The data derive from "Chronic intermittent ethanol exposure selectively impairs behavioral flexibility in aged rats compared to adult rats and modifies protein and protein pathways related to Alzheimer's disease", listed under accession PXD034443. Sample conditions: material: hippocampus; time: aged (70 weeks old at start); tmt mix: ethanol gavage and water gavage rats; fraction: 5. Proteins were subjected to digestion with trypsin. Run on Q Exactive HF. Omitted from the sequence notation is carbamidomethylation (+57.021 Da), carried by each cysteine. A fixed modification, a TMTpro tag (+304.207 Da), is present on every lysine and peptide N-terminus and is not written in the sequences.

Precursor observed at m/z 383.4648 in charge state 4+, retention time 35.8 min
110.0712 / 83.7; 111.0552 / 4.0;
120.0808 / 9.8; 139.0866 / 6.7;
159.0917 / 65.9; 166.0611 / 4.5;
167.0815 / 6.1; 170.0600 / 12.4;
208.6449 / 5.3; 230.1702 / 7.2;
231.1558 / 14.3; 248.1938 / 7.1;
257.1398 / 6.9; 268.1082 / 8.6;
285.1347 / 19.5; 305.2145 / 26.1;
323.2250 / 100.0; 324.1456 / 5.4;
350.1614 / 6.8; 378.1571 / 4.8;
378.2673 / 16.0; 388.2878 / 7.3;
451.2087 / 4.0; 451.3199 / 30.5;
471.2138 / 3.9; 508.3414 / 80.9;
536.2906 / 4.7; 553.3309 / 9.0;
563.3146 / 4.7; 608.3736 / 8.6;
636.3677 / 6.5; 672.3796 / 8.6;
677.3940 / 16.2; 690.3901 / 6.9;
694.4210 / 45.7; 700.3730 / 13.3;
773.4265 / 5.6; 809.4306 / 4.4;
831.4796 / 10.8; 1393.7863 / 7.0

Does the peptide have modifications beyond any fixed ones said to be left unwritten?
Yes. Modification(s): oxidation on M1.

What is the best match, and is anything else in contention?
M(ox)TFHWGK
Confidence: almost certain
Alternative assignments: none in contention

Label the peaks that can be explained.
110.07 is immonium H; 120.08 is immonium F; 159.09 is immonium W; 257.14 is internal FH-CO; 285.13 is internal FH; 305.21 is cleaved tag; 324.15 is internal HW; 451.32 is y1; 471.21 is internal FHW; 508.34 is y2; 636.37 is b3-CH4SO; 677.39 is y3-NH3; 694.42 is y3; 700.37 is b3; 773.43 is b4-CH4SO; 831.48 is y4

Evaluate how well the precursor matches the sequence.
Calculated m/z 383.4650 implies an error of -0.6 ppm.

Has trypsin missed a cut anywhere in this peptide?
No missed cleavages.